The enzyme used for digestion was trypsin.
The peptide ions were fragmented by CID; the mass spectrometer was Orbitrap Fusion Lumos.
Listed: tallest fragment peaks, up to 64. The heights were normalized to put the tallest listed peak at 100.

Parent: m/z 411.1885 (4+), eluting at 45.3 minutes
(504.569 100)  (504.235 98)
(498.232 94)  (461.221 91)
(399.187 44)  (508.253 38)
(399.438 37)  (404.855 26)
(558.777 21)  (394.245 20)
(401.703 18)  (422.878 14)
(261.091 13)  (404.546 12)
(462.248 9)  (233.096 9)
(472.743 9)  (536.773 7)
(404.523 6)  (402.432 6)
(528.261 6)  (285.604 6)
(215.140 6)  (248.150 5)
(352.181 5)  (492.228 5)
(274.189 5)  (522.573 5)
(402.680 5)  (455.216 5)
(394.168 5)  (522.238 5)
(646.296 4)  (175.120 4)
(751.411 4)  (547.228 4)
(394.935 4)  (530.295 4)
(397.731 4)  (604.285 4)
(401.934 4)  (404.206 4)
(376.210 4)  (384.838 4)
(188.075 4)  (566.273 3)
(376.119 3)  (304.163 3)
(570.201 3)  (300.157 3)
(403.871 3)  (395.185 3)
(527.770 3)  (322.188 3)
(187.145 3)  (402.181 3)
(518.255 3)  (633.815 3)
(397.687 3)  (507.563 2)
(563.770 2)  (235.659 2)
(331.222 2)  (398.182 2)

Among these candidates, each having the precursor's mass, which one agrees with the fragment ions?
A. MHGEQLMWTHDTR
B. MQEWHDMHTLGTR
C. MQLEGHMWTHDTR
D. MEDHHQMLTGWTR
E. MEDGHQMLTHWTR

Selected: E, MEDGHQMLTHWTR.

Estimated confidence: 99%
Fragment annotation:
y12+++ isotope 504.57
y12+++ 504.24
y11+++ 461.22
y10+++ 422.88
b2+ 261.09
y3+ 462.25
a2+ 233.10
y7++ 472.74
y8++ 536.77
y8-NH3++ 528.26
b5++ 285.60
b10+++ 394.17
y1+ 175.12
y9+++ isotope 404.21
b3+ 376.12
b5+ 570.20
y4++ 300.16
y9+++ 403.87
y8-H2O++ 527.77
y10++ 633.82